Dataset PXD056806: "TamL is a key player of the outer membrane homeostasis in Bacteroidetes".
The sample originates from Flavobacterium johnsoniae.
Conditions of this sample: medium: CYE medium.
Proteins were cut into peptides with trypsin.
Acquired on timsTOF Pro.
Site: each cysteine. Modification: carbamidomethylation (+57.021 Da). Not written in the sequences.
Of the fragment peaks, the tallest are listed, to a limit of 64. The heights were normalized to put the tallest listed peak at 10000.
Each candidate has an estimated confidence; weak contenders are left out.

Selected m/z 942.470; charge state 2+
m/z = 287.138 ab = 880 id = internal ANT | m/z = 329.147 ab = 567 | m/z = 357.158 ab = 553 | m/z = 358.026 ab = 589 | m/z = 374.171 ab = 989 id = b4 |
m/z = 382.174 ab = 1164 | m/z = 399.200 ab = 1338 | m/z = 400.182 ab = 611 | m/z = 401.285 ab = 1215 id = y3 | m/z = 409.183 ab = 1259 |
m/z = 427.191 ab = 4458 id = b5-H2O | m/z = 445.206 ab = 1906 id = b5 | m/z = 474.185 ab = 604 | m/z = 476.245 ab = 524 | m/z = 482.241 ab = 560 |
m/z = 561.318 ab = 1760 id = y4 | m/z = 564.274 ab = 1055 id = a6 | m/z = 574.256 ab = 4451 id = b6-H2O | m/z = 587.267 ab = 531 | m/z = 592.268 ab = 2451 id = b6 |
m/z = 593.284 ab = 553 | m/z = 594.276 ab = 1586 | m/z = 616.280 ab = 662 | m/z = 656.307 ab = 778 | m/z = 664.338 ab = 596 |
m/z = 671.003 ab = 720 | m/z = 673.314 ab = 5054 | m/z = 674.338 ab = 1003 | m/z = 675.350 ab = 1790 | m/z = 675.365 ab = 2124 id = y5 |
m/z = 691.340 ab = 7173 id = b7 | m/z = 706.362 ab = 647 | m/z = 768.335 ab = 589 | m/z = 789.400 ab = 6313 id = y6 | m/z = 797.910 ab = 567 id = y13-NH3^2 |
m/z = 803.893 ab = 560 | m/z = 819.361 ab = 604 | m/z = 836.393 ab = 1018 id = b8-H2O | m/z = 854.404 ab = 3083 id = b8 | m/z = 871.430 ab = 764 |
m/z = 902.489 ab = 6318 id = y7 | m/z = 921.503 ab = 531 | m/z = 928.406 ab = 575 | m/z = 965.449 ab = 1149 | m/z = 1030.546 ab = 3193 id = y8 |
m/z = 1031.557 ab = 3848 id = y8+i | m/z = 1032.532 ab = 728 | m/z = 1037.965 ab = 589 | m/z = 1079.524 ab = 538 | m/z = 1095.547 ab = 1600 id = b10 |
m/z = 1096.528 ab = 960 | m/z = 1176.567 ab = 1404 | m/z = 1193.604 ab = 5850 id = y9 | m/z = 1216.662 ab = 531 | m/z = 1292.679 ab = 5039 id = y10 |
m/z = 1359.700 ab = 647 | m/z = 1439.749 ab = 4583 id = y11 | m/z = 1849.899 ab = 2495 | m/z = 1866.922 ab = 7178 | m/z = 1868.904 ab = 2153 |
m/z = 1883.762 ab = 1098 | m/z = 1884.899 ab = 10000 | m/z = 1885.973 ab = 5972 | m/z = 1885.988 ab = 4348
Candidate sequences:
1. SANTAFVYQLNNCLLR	99%
Modifications: only the fixed ones
Elemental formula: C82H130N24O25S
Share of listed intensity explained: 52%
Bond coverage: 10 of 15
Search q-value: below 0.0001
Protein match: Hypothetical lipoprotein (Fjoh_4720, A5FAP7)
Precursor neutral mass: 1882.925 Da
Residues the ladder does not order: S1-T4, L14-R16